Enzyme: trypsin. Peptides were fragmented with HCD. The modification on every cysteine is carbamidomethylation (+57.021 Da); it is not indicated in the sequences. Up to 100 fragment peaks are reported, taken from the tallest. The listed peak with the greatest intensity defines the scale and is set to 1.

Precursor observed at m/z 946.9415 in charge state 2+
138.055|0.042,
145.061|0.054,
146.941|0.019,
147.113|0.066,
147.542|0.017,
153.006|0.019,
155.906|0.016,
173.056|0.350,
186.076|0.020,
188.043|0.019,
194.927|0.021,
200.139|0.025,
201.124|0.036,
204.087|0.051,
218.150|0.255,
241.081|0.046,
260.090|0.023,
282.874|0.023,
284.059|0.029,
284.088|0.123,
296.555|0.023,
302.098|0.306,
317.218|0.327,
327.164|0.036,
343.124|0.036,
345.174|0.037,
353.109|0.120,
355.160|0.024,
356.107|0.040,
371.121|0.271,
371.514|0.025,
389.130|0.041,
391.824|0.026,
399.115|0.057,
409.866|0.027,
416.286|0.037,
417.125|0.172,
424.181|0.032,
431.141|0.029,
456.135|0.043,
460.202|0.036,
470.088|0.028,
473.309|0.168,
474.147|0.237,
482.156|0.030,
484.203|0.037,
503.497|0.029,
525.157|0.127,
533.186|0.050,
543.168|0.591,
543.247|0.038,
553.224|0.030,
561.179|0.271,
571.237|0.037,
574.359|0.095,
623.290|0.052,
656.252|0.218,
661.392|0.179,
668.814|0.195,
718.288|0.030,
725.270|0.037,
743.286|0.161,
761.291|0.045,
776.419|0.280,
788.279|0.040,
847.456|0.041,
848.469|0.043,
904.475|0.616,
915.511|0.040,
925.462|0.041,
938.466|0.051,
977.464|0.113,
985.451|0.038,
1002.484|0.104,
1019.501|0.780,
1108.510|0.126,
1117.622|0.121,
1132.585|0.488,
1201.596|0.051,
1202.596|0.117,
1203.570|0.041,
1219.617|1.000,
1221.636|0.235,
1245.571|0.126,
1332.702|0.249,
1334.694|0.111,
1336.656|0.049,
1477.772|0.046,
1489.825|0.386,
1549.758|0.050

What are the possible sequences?
(carb)-EEDGSLSLDGADSTGVVAK
Match confidence: confident
Close rivals: none

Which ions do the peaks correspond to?
145.061 (a1), 147.113 (y1), 173.056 (b1), 200.139 (y2-H2O), 201.124 (y2-NH3), 218.150 (y2), 260.090 (internal DGS), 284.088 (b2-H2O), 302.098 (b2), 317.218 (y3), 389.130 (a3), 399.115 (b3-H2O), 416.286 (y4), 417.125 (b3), 456.135 (b4-H2O), 473.309 (y5), 474.147 (b4), 533.186 (a5), 543.168 (b5-H2O), 561.179 (b5), 574.359 (y6), 656.252 (b6-H2O), 661.392 (y7), 743.286 (b7-H2O), 761.291 (b7), 776.419 (y8), 847.456 (y9), 904.475 (y10), 1002.484 (y11-NH3), 1019.501 (y11), 1132.585 (y12), 1202.596 (y13-NH3), 1219.617 (y13), 1332.702 (y14)

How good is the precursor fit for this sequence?
The m/z calculates to 946.9396, so the error is +2.0 ppm.

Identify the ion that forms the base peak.
The ion y13 gives the peak at m/z 1219.617; it corresponds to the last 13 residues (SLDGADSTGVVAK), charge 1+.

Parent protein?
Transcription intermediary factor 1-beta (TRIM28, Q13263), residues 677 to 695.

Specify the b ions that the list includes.
b1, b2, b3, b4, b5 and b7.